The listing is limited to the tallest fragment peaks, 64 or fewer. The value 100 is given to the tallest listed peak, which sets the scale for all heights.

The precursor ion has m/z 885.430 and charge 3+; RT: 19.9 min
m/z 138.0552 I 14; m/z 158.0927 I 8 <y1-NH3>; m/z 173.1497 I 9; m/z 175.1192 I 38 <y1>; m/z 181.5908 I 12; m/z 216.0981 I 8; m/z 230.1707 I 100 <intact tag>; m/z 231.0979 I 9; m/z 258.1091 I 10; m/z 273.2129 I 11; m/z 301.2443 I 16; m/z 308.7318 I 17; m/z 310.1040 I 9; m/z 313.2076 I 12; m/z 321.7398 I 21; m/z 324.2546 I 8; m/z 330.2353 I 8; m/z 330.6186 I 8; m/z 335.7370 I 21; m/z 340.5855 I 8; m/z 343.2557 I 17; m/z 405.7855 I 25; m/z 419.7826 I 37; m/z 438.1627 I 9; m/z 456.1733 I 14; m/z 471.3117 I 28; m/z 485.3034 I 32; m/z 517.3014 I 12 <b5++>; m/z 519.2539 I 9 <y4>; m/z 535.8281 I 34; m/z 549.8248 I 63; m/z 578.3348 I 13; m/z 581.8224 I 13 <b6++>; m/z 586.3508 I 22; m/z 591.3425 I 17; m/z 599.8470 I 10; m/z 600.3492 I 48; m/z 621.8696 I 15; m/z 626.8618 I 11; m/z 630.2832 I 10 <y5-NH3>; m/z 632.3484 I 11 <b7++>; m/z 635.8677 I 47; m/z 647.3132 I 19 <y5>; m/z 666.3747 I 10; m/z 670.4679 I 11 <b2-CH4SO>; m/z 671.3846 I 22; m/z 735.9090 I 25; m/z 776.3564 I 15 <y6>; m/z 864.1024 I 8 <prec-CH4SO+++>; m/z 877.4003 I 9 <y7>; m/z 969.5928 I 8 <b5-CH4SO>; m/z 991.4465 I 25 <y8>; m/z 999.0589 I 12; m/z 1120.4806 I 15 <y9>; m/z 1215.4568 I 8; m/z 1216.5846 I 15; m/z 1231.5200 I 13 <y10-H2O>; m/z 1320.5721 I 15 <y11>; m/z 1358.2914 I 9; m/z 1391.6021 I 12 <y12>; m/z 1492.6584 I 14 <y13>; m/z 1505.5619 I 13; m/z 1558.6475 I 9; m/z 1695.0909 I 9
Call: [+229.1629]-M[+15.9949]K[+229.1629]PAMETAAEENTEQSQER
How sure: 0.65
Could also be: [+229.1629]-MK[+229.1629]PAM[+15.9949]ETAAEENTEQSQER [0.35]
Localization is not certain.
Neutral mass: 2653.268 Da

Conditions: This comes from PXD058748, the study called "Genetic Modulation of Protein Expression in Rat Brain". Source species: Rattus norvegicus. Recorded for this sample: material: whole brain. Digested with trypsin. Spectra from Orbitrap Fusion, fragmentation method HCD.